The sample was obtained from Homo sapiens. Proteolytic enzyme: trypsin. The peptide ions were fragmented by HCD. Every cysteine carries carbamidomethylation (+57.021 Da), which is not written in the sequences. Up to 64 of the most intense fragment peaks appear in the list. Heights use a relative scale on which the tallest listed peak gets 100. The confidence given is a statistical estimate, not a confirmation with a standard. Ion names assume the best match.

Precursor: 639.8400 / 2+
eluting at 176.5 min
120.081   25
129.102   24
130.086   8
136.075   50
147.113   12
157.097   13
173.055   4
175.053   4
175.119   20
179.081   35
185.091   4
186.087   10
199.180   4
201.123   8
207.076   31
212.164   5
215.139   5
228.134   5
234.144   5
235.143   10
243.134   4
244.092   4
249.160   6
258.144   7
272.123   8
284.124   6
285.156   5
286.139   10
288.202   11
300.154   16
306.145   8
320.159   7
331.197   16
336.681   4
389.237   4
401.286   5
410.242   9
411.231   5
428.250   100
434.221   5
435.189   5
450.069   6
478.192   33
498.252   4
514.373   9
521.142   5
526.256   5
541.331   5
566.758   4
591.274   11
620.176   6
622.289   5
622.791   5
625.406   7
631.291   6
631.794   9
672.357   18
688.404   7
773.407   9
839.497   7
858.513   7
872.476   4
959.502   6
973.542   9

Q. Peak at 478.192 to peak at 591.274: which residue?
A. Gap 113.082: leucine or isoleucine (L/I), residue mass 113.084.

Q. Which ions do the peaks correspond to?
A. y1 147.113, y2 234.144, y3 331.197, y4 428.250, y5 541.331, y6 688.404, y8 858.513, y9 973.542, b1 207.076, b2 306.145, b4 478.192, b5 591.274, y1-H2O 129.102, y1-NH3 130.086, y4-H2O 410.242, a1 179.081, PS-CO internal 157.097, DG internal 173.055, PS internal 185.091, VDG internal 272.123, DGL internal 286.139, imm F 120.081, imm Y 136.075

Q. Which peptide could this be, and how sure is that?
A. (+43.01)-YVDGLFLPPSK 99%

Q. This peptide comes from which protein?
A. Zinc finger CCCH domain-containing protein 11A (ZC3H11A, O75152), residues 89 to 99; the same sequence is also encoded elsewhere (other genes: 2).

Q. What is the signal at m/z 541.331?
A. Assignment for m/z 541.331: y5, i.e. the last 5 residues (LPPSK), charge 1+.

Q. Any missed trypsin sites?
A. Missed cleavages: none.